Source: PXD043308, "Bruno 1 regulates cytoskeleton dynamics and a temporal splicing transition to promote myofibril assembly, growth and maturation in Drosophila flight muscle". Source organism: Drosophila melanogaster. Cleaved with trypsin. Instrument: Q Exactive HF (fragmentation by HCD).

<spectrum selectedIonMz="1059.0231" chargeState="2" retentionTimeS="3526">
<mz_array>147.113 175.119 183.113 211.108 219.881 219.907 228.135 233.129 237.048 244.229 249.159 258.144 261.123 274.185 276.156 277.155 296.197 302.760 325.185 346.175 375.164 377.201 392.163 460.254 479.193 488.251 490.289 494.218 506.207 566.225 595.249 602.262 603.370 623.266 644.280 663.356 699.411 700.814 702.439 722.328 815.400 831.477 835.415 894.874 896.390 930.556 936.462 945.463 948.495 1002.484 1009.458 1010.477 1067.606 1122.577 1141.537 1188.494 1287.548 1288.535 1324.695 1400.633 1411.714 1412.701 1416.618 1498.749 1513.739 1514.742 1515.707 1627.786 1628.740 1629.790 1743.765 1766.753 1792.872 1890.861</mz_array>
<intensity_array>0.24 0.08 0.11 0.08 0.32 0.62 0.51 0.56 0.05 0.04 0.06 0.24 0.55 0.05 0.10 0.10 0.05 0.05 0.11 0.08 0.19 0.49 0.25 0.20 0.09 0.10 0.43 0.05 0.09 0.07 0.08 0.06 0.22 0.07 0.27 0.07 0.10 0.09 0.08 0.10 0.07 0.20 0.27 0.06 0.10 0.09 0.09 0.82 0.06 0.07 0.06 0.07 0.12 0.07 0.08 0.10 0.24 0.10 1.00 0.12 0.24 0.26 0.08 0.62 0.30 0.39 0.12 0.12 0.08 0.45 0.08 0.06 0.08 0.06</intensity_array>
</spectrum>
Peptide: INPYMSSPC[Carbamidomethyl]HVEVILTEK
Confidence: 0.99
Modified residues: carbamidomethylation on C9
Chemical formula: C93H149N23O29S2
Error: -0.8 ppm
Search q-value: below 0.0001
Neutral mass: 2116.032 Da
Order not shown by the fragments: P8-C9
Fragment ions: y1 at 147.11 | b2-NH3 at 211.11 | b2 at 228.14 | PY-CO internal at 233.13 | y2-H2O at 258.14 | PY internal at 261.12 | y2 at 276.16 | b3 at 325.19 | NPY internal at 375.16 | y3 at 377.20 | PYM internal at 392.16 | a4 at 460.25 | PYMS internal at 479.19 | b4 at 488.25 | y4 at 490.29 | PC[Carbamidomethyl]HV internal at 494.22 | NPYM internal at 506.21 | PYMSS internal at 566.23 | b5-NH3 at 602.26 | y5 at 603.37 | y6 at 702.44 | PC[Carbamidomethyl]HVEV internal at 722.33 | y14++ at 815.40 | y7 at 831.48 | y8 at 930.56 | y16-H2O++ at 936.46 | y16++ at 945.46 | y17++ at 1002.48 | y9 at 1067.61 | y11 at 1324.70 | y12 at 1411.71 | y13 at 1498.75 | b14 at 1627.79 | y14 at 1629.79 | y15 at 1792.87